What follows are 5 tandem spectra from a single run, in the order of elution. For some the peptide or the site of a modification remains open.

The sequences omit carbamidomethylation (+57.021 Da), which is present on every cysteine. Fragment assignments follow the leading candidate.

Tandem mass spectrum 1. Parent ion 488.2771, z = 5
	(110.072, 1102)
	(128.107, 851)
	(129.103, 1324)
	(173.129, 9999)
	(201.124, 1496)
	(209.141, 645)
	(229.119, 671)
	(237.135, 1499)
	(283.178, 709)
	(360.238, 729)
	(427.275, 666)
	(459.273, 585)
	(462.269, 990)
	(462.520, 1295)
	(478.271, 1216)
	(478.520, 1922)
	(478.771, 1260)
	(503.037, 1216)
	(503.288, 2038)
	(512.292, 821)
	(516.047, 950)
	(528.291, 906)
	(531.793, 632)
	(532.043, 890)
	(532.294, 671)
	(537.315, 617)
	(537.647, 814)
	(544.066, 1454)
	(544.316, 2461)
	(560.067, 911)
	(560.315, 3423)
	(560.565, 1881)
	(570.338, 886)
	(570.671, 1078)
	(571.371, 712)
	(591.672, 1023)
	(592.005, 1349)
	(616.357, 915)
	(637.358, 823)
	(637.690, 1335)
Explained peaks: 360.238 is y3, 459.273 is y8++, 591.672 is y17+++, 637.358 is y18+++, 201.124 is b2, 129.103 is y1-H2O, 571.371 is y5-CH4SO, 427.275 is y8-CH4SO++, 173.129 is a2, 283.178 is int PGK, 110.072 is immonium H, 592.005 is y17+++ isotope, 637.690 is y18+++ isotope
Peptide candidates: {"SILDVHVNVGGRSSVPGKM[Oxidation]KGRK": "toss-up, 60%", "another sequence or form": "toss-up, 40%"}
Precursor neutral mass: 2436.349 Da

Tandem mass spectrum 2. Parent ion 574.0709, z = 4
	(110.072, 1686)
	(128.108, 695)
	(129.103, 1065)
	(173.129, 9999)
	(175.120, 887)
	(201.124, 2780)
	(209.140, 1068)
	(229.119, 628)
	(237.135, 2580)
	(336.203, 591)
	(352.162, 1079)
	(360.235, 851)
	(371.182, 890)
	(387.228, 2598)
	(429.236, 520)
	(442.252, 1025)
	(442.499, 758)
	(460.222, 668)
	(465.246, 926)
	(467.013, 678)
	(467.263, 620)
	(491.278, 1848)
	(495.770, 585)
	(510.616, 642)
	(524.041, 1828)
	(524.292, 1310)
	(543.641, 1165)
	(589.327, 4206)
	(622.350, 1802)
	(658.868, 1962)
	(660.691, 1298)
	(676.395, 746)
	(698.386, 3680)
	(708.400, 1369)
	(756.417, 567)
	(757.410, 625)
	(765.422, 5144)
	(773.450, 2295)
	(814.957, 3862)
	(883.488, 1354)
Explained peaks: 175.120 is y1, 360.235 is y3, 491.278 is y4, 676.395 is y6, 773.450 is y7, 387.228 is y7++, 658.868 is y13++, 708.400 is y14++, 765.422 is y15++, 510.616 is y15+++, 814.957 is y16++, 543.641 is y16+++, 883.488 is y17++, 589.327 is y17+++, 622.350 is y18+++, 660.691 is y19+++, 495.770 is y19++++, 698.386 is y20+++, 524.041 is y20++++, 201.124 is b2, 429.236 is b4, 756.417 is y7-NH3, 173.129 is a2, 209.140 is int VH-CO, 229.119 is int LD, 237.135 is int VH, 336.203 is int VHV, 352.162 is int DVH, 465.246 is int LDVH, 110.072 is immonium H, 524.292 is y20++++ isotope
Peptide candidates: {"SILDVHVNVGGRSSVPGKMKGR": "near certain, 99%"}
Explained intensity: 90%; Bonds covered: 13 of 21; Precursor neutral mass: 2292.254 Da

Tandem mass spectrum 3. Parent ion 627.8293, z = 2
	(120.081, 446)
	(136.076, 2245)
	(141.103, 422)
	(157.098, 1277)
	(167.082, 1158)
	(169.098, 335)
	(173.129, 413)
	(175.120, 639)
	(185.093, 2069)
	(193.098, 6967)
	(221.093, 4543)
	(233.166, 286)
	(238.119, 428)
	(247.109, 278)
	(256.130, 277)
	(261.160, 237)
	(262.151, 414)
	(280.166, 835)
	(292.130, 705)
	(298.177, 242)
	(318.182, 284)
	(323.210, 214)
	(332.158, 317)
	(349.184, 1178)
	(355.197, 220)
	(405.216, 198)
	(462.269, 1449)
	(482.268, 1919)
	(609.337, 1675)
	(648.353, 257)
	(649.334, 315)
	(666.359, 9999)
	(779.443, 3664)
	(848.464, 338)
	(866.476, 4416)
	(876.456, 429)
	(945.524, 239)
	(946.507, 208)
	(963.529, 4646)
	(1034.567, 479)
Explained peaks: 175.120 is y1, 262.151 is y2, 349.184 is y3, 462.269 is y4, 609.337 is y5, 666.359 is y6, 779.443 is y7, 866.476 is y8, 963.529 is y9, 482.268 is y9++, 1034.567 is y10, 221.093 is b2, 292.130 is b3, 332.158 is y3-NH3, 648.353 is y6-H2O, 649.334 is y6-NH3, 848.464 is y8-H2O, 945.524 is y9-H2O, 946.507 is y9-NH3, 193.098 is a2, 141.103 is int AP-CO, 157.098 is int PS-CO, 167.082 is int PS-H2O, 169.098 is int AP, 185.093 is int PS, 233.166 is int FL-CO, 238.119 is int APS-H2O, 256.130 is int APS, 261.160 is int FL, 280.166 is int PSI-H2O, 298.177 is int PSI, 318.182 is int IGF, 355.197 is int PSIG, 405.216 is int SIGF, 120.081 is immonium F, 136.076 is immonium Y
Peptide candidates: {"GYAPSIGFLSSR": "near certain, 99%"}
Explained intensity: 98%; Bonds covered: 10 of 11; Precursor neutral mass: 1253.644 Da

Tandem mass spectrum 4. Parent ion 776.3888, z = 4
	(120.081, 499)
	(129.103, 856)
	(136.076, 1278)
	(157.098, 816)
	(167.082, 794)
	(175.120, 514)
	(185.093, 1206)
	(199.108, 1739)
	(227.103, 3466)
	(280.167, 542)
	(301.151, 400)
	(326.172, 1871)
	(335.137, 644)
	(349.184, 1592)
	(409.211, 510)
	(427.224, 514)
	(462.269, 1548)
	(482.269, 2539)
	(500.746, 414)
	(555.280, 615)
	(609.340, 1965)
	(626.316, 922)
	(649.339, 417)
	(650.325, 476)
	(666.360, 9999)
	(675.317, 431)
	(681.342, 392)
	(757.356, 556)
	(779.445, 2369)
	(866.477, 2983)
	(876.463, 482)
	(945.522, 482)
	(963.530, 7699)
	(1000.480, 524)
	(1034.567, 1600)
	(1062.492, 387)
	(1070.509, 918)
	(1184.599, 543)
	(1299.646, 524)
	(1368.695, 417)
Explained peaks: 175.120 is y1, 349.184 is y3, 462.269 is y4, 609.340 is y5, 666.360 is y6, 779.445 is y7, 866.477 is y8, 963.530 is y9, 482.269 is y9++, 1034.567 is y10, 1368.695 is y13, 227.103 is b2, 326.172 is b3, 427.224 is b4, 555.280 is b5, 626.316 is b6, 757.356 is b7, 1000.480 is b9, 500.746 is b9++, 1184.599 is b11, 650.325 is b12++, 1070.509 is b20++, 649.339 is y6-NH3, 945.522 is y9-H2O, 409.211 is b4-H2O, 199.108 is a2, 157.098 is int PS-CO, 167.082 is int PS-H2O, 185.093 is int PS, 301.151 is int TQA, 335.137 is int YNG, 120.081 is immonium F, 136.076 is immonium Y
Peptide candidates: {"PEVTQAMKDALDSGKYNGYAPSIGFLSSR": "near certain, 99%"}
Explained intensity: 94%; Bonds covered: 19 of 28; Precursor neutral mass: 3101.526 Da

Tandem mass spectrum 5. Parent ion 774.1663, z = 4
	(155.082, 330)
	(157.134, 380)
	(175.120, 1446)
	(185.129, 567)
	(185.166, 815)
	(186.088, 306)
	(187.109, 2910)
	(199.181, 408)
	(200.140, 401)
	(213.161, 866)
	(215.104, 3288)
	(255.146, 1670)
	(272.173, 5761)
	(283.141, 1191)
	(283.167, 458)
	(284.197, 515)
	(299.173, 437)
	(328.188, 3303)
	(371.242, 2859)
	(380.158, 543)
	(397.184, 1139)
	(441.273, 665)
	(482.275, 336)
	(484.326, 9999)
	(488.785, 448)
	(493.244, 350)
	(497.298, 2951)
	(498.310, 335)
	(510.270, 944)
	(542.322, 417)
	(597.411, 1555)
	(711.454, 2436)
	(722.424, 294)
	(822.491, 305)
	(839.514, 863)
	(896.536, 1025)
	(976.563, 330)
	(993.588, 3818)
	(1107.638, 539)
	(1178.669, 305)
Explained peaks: 175.120 is y1, 272.173 is y2, 371.242 is y3, 484.326 is y4, 597.411 is y5, 711.454 is y6, 839.514 is y7, 896.536 is y8, 993.588 is y9, 497.298 is y9++, 1107.638 is y10, 1178.669 is y11, 213.161 is b2, 255.146 is y2-NH3, 822.491 is y7-NH3, 976.563 is y9-NH3, 488.785 is y9-NH3++, 185.166 is a2, 155.082 is int PG, 157.134 is int AI-CO, 185.129 is int AI, 186.088 is int AN, 283.141 is int ANP, 284.197 is int LAV, 299.173 is int LAN, 397.184 is int NPGQ, 510.270 is int PGQNI
Peptide candidates: {"VILTSGCSQ[Deamidated]AIDLCLAVLANPGQNILVPR": "likely, 75%", "VILTSGCSQAIDLCLAVLANPGQNILVPR as its M+1 isotope": "long shot, 15%"}
Precursor neutral mass: 3092.636 Da

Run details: Organism: Homo sapiens. Fragmentation used: HCD.